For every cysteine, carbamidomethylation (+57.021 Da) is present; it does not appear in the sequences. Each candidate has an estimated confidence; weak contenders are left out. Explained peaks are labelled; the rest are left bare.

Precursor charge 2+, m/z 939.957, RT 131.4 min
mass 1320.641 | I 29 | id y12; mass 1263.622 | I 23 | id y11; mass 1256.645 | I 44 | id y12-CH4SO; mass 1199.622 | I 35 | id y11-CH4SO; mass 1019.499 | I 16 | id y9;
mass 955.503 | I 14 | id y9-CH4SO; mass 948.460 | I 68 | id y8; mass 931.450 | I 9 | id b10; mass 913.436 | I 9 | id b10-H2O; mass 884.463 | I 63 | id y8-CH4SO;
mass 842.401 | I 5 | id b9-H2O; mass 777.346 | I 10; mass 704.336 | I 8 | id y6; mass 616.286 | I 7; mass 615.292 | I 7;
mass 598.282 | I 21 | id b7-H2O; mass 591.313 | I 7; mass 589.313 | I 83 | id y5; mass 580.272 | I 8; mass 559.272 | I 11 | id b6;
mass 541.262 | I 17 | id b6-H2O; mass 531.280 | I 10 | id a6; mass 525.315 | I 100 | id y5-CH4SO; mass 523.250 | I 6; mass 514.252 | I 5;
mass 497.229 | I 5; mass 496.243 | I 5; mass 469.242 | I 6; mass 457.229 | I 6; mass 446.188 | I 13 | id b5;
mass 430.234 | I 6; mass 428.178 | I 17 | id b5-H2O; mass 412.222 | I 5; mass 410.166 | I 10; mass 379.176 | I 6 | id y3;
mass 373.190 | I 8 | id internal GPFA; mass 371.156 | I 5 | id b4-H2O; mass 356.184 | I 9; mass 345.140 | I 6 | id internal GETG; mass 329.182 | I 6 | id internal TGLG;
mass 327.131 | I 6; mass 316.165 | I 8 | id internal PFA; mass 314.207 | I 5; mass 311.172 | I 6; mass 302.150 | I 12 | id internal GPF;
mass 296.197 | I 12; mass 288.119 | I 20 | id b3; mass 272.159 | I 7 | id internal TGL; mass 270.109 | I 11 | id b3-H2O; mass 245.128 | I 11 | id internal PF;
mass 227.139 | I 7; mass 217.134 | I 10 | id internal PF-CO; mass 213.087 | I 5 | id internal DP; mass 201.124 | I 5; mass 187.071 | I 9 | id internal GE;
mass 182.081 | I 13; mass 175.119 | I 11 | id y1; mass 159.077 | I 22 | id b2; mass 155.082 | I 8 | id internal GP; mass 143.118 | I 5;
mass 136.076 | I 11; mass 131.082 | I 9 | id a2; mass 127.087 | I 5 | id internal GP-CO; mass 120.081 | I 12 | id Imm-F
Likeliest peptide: TGETGLGPFAPFDPLGM[Oxidation]R - confident
Modified residues: oxidation on M17
Formula: C84H127N21O26S
Bonds covered: 11 of 17
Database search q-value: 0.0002
Protein match: Chlorophyll a-b binding protein, chloroplastic (D9Q98_008432, A0A9D4TGL7)
Protein positions: 137-154

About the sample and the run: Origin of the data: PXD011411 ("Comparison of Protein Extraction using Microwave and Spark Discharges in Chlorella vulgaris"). Sample origin: Chlorella vulgaris. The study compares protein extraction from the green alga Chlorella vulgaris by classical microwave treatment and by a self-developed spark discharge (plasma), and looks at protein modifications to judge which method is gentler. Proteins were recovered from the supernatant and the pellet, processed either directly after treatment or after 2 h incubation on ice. Recorded for this sample: material: whole cells; treatment: spark discharge; extract: pellet; time: directly processed. Protein cleavage by trypsin. The instrument in this experiment was Q Exactive; ions were fragmented by HCD.